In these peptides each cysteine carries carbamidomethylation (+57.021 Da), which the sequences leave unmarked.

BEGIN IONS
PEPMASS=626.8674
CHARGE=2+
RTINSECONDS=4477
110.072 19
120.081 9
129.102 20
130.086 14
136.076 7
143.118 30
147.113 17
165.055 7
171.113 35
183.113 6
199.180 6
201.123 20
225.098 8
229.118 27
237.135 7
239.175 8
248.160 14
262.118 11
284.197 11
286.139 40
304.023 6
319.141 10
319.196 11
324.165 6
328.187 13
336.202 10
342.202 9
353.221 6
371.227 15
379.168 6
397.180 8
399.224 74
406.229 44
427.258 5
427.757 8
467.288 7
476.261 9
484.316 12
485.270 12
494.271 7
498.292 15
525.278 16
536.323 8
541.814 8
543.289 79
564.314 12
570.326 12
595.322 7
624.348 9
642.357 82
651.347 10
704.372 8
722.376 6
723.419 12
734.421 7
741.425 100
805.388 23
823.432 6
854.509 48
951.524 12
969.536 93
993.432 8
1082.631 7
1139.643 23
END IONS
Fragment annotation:
  147.113 y(1)
  248.160 y(2)
  319.196 y(3)
  406.229 y(4)
  543.289 y(5)
  642.357 y(6)
  741.425 y(7)
  854.509 y(8)
  427.757 y(8)++
  969.536 y(9)
  485.270 y(9)++
  541.814 y(10)++
  1139.643 y(11)
  570.326 y(11)++
  171.113 b(2)
  284.197 b(3)
  399.224 b(4)
  129.102 y(1)-H2O
  130.086 y(1)-NH3
  525.278 y(5)-H2O
  624.348 y(6)-H2O
  723.419 y(7)-H2O
  951.524 y(9)-H2O
  476.261 y(9)-H2O++
  143.118 a(2)
  371.227 a(4)
  201.123 int ID-CO
  225.098 int HS
  229.118 int ID
  237.135 int VH
  286.139 int GID
  324.165 int VHS
  328.187 int DIV
  336.202 int VVH
  342.202 int IDI
  397.180 int HSAT
  427.258 int DIVV
  110.072 imm(H)
Peptide matches:
1. LGIDIVVHSATK - 99%
Modifications: none
Elemental formula: C56H97N15O17
Matched intensity: 82%
Bonds covered: 11 of 11
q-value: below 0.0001
Protein match: Cystathionine beta-lyase (metC, A0AAI8MLY3)
Species: Helicobacter cinaedi
Measured neutral mass: 1251.720 Da

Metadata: Taxon: Helicobacter cinaedi CCUG 18818 = ATCC BAA-847. The sample: strain: ATCC BAA-847. The protease here was trypsin. Tandem mass spectra were obtained on Q Exactive HF.